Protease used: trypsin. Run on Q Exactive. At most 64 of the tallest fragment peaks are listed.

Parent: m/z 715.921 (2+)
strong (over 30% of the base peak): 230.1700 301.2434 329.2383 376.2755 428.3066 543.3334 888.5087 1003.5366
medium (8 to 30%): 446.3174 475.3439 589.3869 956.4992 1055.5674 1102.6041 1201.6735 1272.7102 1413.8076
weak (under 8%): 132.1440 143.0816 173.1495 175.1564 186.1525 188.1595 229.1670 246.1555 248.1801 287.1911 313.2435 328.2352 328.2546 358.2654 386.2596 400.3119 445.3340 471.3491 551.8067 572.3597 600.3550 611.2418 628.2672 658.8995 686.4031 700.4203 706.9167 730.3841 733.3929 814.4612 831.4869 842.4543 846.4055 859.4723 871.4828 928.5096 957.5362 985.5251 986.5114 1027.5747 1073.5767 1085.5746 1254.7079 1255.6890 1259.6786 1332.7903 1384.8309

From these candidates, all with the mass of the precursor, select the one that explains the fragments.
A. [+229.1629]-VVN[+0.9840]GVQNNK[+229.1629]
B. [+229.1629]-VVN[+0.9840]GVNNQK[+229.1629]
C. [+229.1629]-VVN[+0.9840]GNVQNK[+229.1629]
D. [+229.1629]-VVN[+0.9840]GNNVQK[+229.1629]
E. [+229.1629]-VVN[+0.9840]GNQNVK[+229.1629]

E ([+229.1629]-VVN[+0.9840]GNQNVK[+229.1629]). b and y ions matched: 11 for A, 11 for B, 11 for C, 11 for D and 15 for E.

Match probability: 0.99
Ion assignments: 376.28 (y(1)), 475.34 (y(2)), 589.39 (y(3)), 831.49 (y(5)), 888.51 (y(6)), 1003.54 (y(7)), 1102.60 (y(8)), 551.81 (y(8) 2+), 329.24 (b(1)), 428.31 (b(2)), 543.33 (b(3)), 600.36 (b(4)), 842.45 (b(6)), 956.50 (b(7)), 1055.57 (b(8)), 358.27 (y(1)-H2O), 572.36 (y(3)-NH3), 700.42 (y(4)-NH3), 814.46 (y(5)-NH3), 871.48 (y(6)-NH3), 986.51 (y(7)-NH3), 1085.57 (y(8)-NH3), 301.24 (a(1)), 400.31 (a(2)), 928.51 (a(7)), 1027.57 (a(8)), 706.92 (parent-H2O 2+), 230.17 (tag ion)